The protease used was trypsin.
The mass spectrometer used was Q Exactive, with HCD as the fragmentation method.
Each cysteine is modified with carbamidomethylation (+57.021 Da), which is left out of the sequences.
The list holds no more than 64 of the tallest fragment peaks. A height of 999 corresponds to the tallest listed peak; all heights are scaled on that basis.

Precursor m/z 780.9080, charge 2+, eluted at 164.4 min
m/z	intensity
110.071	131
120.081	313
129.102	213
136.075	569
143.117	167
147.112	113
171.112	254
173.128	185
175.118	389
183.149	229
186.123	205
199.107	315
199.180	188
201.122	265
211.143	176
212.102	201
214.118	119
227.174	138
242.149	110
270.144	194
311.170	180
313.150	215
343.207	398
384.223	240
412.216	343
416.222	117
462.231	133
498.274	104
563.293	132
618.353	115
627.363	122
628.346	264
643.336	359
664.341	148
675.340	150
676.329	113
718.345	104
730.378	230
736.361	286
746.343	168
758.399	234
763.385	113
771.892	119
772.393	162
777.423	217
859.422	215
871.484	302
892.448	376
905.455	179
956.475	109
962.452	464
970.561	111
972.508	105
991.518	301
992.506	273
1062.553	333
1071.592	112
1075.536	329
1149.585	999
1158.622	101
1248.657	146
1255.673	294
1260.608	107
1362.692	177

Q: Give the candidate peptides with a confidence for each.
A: AAYPSTVLMNAVPAR
Est. probability: 0.90

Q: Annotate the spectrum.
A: 175.118 -> y_1 | 343.207 -> y_3 | 627.363 -> y_6 | 758.399 -> y_7 | 871.484 -> y_8 | 970.561 -> y_9 | 1071.592 -> y_10 | 1158.622 -> y_11 | 1255.673 -> y_12 | 628.346 -> y_12 2+ | 772.393 -> prec-NH3 2+ | 136.075 -> Imm-Y